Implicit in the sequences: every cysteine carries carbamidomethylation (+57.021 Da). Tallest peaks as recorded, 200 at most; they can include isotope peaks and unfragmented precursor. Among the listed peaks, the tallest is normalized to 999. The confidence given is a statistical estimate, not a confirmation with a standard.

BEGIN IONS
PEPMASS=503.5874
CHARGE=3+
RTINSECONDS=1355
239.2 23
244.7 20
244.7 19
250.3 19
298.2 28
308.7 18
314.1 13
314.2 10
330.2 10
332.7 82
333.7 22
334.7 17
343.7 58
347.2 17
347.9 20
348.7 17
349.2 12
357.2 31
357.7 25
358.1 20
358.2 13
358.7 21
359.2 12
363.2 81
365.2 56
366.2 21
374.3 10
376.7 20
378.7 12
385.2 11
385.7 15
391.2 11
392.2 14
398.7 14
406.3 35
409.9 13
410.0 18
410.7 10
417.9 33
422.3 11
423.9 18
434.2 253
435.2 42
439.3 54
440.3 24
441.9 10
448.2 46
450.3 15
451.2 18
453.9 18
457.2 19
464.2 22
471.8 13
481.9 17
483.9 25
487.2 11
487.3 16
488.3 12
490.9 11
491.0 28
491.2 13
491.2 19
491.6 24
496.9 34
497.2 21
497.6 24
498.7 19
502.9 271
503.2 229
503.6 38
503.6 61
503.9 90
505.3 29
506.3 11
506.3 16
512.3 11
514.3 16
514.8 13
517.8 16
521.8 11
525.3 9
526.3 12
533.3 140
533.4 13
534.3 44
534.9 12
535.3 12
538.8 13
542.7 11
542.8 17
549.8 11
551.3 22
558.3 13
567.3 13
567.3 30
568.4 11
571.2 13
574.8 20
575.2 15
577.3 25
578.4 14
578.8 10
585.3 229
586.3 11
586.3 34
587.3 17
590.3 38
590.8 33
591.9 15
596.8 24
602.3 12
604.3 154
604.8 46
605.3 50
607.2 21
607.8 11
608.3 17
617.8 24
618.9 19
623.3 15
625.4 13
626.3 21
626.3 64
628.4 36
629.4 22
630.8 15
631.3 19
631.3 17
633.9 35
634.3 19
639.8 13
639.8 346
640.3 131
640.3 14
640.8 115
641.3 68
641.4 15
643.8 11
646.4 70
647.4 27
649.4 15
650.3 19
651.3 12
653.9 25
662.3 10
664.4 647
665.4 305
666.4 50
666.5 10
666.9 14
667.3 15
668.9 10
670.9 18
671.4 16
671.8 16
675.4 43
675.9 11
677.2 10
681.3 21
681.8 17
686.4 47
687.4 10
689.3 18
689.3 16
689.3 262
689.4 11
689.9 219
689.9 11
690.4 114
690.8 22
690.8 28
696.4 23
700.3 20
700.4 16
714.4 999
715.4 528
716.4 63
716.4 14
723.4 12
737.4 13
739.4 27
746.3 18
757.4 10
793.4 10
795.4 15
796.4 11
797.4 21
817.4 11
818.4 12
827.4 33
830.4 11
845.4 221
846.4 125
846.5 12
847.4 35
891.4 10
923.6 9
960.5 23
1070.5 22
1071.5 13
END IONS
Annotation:
y4 439.3
y6 664.4
y6++ 332.7
b5 585.3
b6 714.4
b7 845.4
b9 1070.5
b10++ 604.3
b11++ 639.8
b12++ 689.3
b5 M+1 586.3
y6 M+1 665.4
b6 M+1 715.4
b7 M+1 846.4
b9 M+1 1071.5
Peptide call: VRVDDEMPQHAVL (prob. 0.99)
PTMs: none
Theoretical neutral mass: 1507.7453 Da
Mass error: -3.3 ppm
Share of listed intensity explained: 43%
Cleavages seen: 7 of 12
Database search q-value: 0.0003
Protein's organism: Homo sapiens
Neutral mass: 1507.740 Da
Residues the ladder does not order: V1-D5, P8-Q9

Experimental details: Taxon: Homo sapiens. Retina homogenised, reduced/alkylated, in-solution digestion with trypsin, chymotrypsin or LysC+AspN; Evosep One C18 (30 samples/day), timsTOF Pro 2, positive mode dda-PASEF. Sample conditions: material: neural retina; clinical group: healthy (no visual impairment). enzyme=chymotrypsin. Acquisition was done on timsTOF Pro 2. MS2 resolution: low (0.5 m/z tolerance).